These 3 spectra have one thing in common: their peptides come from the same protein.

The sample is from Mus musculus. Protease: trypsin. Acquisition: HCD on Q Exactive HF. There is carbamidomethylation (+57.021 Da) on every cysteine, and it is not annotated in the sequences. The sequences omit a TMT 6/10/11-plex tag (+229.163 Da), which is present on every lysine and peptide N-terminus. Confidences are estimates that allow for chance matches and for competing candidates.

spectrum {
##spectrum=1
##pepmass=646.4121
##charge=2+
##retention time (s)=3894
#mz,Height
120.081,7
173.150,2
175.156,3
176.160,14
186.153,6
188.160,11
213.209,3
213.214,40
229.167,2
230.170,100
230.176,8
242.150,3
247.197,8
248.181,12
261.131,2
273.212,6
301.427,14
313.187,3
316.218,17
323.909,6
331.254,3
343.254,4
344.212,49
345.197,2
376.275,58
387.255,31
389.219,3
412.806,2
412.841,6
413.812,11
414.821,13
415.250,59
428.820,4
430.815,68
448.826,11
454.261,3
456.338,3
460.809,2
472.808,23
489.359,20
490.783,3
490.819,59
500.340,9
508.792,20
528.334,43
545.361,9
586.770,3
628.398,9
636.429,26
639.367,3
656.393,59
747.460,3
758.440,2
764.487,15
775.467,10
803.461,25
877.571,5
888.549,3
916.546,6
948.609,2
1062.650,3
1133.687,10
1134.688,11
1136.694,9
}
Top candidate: NALQFIK
Reliability: 0.99
Next best: -
Labelled peaks:
ion	m/z
imm(F)	120.081
tag ion	230.170
int LQ	242.150
int ALQ	313.187
a1	316.218
b1	344.212
y1	376.275
a2	387.255
int LQF	389.219
b2	415.250
y2	489.359
a3	500.340
b3	528.334
a4	628.398
y3	636.429
b4-NH3	639.367
b4	656.393
y4-NH3	747.460
y4	764.487
a5	775.467
b5	803.461
y5	877.571
a6	888.549
b6	916.546
y6	948.609

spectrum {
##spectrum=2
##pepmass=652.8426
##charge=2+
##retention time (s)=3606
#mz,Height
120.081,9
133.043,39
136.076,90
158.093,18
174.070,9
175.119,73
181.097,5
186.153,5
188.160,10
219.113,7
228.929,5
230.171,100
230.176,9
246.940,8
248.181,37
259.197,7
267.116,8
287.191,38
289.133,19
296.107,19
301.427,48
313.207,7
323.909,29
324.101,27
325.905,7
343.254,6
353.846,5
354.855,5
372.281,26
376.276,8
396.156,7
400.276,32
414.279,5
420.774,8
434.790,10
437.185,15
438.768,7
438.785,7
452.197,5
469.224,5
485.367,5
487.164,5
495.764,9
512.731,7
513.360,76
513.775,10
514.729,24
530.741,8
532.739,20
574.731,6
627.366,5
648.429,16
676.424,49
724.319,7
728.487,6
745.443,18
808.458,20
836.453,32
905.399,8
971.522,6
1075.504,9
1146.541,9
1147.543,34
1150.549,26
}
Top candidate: GILYCYMR
Reliability: 0.98
Next best: -
Labelled peaks:
ion	m/z
imm(C(cam))	133.043
imm(Y)	136.076
y1-NH3	158.093
y1	175.119
tag ion	230.171
a1	259.197
b1	287.191
y2-NH3	289.133
int YC-CO	296.107
int YC	324.101
a2	372.281
b2	400.276
int LYC	437.185
y3-NH3	452.197
y3	469.224
a3	485.367
int YCY	487.164
b3	513.360
a4	648.429
b4	676.424
a5	808.458
b5	836.453
y6	905.399

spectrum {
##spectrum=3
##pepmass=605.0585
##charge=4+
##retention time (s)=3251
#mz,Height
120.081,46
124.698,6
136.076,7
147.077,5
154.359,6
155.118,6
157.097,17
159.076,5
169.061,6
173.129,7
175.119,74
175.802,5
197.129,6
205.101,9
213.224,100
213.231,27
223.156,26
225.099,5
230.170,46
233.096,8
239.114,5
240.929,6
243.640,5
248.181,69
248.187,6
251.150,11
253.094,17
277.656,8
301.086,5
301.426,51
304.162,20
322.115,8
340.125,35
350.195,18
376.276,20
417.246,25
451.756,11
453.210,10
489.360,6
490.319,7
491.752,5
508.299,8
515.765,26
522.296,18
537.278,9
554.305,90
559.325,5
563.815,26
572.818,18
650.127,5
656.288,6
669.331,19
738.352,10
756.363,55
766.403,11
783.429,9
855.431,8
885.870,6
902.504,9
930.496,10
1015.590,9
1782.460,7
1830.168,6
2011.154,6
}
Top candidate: REGPNFITMEGTVSDHIER
Reliability: 0.99
Next best: -
Labelled peaks:
ion	m/z
imm(F)	120.081
y1	175.119
tag ion	230.170
y4++	277.656
y2	304.162
int SDH-H2O	322.115
int SDH	340.125
y3	417.246
int SDHI	453.210
b7++	522.296
y4-NH3	537.278
y4	554.305
b8-H2O++	563.815
b8++	572.818
y5	669.331
y6-H2O	738.352
y6	756.363
b5-NH3	766.403
b5	783.429
y7	855.431
a6	902.504
b6	930.496

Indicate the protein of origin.
Phosphorylase b kinase regulatory subunit beta (Phkb, Q7TSH2).

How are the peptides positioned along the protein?
GILYCYMR (116-123), NALQFIK (592-598), REGPNFITMEGTVSDHIER (742-760).

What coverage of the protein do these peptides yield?
34 of 1085 residues (3%).